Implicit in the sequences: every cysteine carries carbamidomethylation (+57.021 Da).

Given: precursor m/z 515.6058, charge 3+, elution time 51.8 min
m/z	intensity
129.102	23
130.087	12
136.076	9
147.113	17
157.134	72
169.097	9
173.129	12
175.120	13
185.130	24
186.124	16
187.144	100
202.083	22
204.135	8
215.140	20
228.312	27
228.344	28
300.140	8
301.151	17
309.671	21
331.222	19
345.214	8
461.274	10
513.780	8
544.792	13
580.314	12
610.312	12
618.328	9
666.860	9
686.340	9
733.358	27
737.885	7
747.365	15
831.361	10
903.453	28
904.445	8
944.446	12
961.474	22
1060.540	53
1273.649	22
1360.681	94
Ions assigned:
y_1 +R	175.12
y_2 +R	331.22
y_5 +TAD	618.33
y_5^2	309.67
y_6 +D	733.36
y_8 +ID	961.47
y_9 +V	1060.54
y_10^2 +V	580.31
y_11 +N	1273.65
y_12 +S	1360.68
b_2 +AL	185.13
y_5-NH3^2	301.15
y_7-NH3	831.36
y_8-NH3	944.45
a_2	157.13
int. SN	202.08
Suggested sequence: ALSNVVIDDTADRR, probability 0.99
Modifications: none | Precursor mass error: +0.1 ppm | Share of listed intensity explained: 52% | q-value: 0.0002 | Taxon: Kingella kingae | Measured neutral mass: 1543.796 Da | Order not shown by the fragments: A1-L2, I7-D8, T10-D12

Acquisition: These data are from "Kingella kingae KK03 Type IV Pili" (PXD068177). Taxon: Kingella kingae PYKK081. Conditions of this sample: strain: KK03; genotype: wild type; material: purified type IV pili; medium: chocolate agar. The protease used was trypsin. MS used: Orbitrap Exploris 480.